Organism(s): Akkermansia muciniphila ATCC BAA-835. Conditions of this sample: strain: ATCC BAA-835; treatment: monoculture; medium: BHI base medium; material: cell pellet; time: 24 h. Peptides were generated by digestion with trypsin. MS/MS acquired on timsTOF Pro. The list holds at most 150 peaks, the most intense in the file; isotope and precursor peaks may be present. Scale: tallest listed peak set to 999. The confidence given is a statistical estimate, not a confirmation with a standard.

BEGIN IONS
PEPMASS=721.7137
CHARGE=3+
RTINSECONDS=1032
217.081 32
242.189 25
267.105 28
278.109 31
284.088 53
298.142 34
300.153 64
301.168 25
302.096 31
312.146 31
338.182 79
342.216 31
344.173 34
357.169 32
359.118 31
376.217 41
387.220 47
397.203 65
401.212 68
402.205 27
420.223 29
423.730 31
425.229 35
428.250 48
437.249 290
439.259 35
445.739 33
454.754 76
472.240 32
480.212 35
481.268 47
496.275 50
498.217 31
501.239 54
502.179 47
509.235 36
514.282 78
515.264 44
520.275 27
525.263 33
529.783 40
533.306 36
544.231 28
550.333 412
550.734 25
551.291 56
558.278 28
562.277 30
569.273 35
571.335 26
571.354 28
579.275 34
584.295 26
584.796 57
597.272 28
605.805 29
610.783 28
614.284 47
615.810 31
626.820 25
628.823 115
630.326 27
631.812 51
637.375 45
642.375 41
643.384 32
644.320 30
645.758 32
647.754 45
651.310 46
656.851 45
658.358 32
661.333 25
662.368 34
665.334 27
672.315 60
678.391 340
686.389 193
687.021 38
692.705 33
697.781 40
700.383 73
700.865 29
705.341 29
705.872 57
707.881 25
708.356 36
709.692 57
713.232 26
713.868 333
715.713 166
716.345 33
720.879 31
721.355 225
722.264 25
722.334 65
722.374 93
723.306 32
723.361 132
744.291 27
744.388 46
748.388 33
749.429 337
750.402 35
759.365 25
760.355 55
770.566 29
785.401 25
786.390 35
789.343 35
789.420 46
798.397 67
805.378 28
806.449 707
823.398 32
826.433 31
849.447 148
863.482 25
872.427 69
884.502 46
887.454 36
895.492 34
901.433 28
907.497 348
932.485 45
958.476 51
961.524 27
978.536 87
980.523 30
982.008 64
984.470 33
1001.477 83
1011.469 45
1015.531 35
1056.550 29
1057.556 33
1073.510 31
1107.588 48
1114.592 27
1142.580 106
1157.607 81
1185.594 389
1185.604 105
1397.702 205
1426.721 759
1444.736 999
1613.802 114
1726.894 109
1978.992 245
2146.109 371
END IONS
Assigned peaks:
m/z 217.081: internal-DT
m/z 284.088: internal-EGD-H2O
m/z 300.153: b(3)
m/z 302.096: internal-EGD
m/z 338.182: y(2)
m/z 420.223: y(3)-NH3
m/z 428.250: internal-KLEG
m/z 437.249: y(3)
m/z 445.739: y(8)-NH3++
m/z 481.268: y(9)-NH3++
m/z 496.275: b(5)-H2O
m/z 514.282: b(5)
m/z 520.275: b(10)-NH3++
m/z 533.306: y(4)-NH3
m/z 550.333: y(4)
m/z 584.295: b(11)-H2O++
m/z 584.796: b(11)-NH3++
m/z 628.823: b(12)++
m/z 631.812: y(12)-NH3++
m/z 642.375: b(6)
m/z 643.384: b(6) iso1
m/z 678.391: y(5)
m/z 715.713: precursor-H2O+++
m/z 749.429: y(6)
m/z 789.420: y(7)-NH3
m/z 798.397: b(16)-H2O++
m/z 806.449: y(7)
m/z 884.502: b(8)
m/z 907.497: y(8)
m/z 932.485: y(17)++
m/z 961.524: y(9)-NH3
m/z 978.536: y(9)
m/z 1056.550: b(10)
m/z 1057.556: b(10) iso1
m/z 1107.588: y(10)
m/z 1157.607: a(11)
m/z 1185.604: b(11)
m/z 1397.702: b(14)-NH3
m/z 1613.802: b(16)
m/z 1726.894: b(17)
m/z 1978.992: y(18)
Suggested sequence: AIDTLKLEGDEATGAQIVYR (prob. 99%)
Mods: none | Chemical formula: C94H155N25O33 | Calculated mass: 2162.1219 Da | Error: -1.2 ppm | Bonds covered: 14 of 19 | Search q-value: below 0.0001 | From protein: Chaperonin GroEL (groEL, B2UKV8) | Residues: 424-443 | Residues the ladder does not order: A1-I2, T4-L5, L7-E8, G9-D10, Y19-R20